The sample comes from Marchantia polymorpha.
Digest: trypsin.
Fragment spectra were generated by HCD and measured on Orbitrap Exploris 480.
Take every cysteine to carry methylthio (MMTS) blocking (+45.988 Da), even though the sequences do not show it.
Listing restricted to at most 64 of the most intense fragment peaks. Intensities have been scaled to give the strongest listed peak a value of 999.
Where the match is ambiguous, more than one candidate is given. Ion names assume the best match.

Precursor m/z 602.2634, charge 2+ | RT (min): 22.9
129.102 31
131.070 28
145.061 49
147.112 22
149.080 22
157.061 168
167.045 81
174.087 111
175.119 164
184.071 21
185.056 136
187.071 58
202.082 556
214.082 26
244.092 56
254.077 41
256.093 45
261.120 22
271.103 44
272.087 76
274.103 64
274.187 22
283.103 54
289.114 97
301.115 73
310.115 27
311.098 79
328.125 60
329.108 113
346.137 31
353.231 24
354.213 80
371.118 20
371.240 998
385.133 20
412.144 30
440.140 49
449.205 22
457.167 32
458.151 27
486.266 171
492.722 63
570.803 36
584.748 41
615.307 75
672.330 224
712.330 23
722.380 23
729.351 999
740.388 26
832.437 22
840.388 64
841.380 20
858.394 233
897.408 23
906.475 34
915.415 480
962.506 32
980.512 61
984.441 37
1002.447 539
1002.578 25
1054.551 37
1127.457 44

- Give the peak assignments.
  175.119: y1 +R
274.187: y2 +V
371.240: y3 +P
486.266: y4 +D
615.307: y5 +E
672.330: y6 +G
729.351: y7 +G
858.394: y8 +E
915.415: y9 +G
1002.447: y10 +S
202.082: b2 +SN
289.114: b3 +S
346.137: b4 +G
353.231: y3-18
354.213: y3-17
712.330: y7-17
840.388: y8-18
897.408: y9-18
449.205: y9-18(2+)
984.441: y10-18
492.722: y10-18(2+)
184.071: b2-18
185.056: b2-17
271.103: b3-18
272.087: b3-17
328.125: b4-18
329.108: b4-17
457.167: b5-18
458.151: b5-17
174.087: a2
261.120: a3
145.061: int SG
187.071: int GE
244.092: int GEG
256.093: int SGE-18
274.103: int SGE
301.115: int GEGG

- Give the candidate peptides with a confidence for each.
  SNSGEGGEDPVR
P(correct): 99%

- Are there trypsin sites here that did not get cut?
  The peptide contains none.

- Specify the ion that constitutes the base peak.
  The peak at m/z 729.351 belongs to y7, i.e. the last 7 residues (GGEDPVR), charge 1+.